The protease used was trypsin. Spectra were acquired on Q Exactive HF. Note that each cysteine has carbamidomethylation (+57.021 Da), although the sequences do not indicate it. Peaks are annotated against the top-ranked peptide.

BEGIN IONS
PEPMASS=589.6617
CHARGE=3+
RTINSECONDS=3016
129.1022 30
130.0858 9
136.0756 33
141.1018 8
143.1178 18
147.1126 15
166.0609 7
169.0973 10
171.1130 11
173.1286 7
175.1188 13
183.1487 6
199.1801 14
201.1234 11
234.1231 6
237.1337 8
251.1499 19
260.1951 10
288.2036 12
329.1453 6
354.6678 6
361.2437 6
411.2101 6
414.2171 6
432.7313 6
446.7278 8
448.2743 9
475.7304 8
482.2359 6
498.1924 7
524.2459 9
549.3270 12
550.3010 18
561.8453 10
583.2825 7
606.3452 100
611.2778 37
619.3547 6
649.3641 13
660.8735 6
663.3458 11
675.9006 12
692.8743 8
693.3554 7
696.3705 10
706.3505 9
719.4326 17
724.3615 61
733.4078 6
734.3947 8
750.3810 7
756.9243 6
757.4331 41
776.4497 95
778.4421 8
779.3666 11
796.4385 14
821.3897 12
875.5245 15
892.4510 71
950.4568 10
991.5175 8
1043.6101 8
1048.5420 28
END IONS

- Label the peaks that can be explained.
  129.10 = y1-18, 130.09 = y1-17, 141.10 = internal PA-28, 143.12 = internal AV-28, 147.11 = y1, 169.10 = internal PA, 171.11 = internal AV, 173.13 = a2, 201.12 = b2, 260.20 = y2, 361.24 = y3, 411.21 = b8(2+), 446.73 = b9(2+), 448.27 = y4, 482.24 = b5, 549.33 = y5, 583.28 = a6, 606.35 = y6, 611.28 = b6, 696.37 = a7, 706.35 = b7-18, 719.43 = y7, 724.36 = b7, 776.45 = y8, 875.52 = y9, 892.45 = b9, 991.52 = b10, 1043.61 = y11, 1048.54 = b11

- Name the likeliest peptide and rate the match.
  LSSGHEIPAVGLGTSTIK
ID confidence: 0.99

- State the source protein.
  NADP-dependent oxidoreductase domain-containing protein (A0A7M7G3Z9), residues 28 to 45.

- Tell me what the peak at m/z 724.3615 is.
  mz=724.3615; ion=b7; description=the first 7 residues (LSSGHEI), charge 1+

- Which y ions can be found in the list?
  y1, y2, y3, y4, y5, y6, y7, y8, y9 and y11.

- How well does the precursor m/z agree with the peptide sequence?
  Theoretical m/z = 589.6597, thus error = +3.3 ppm.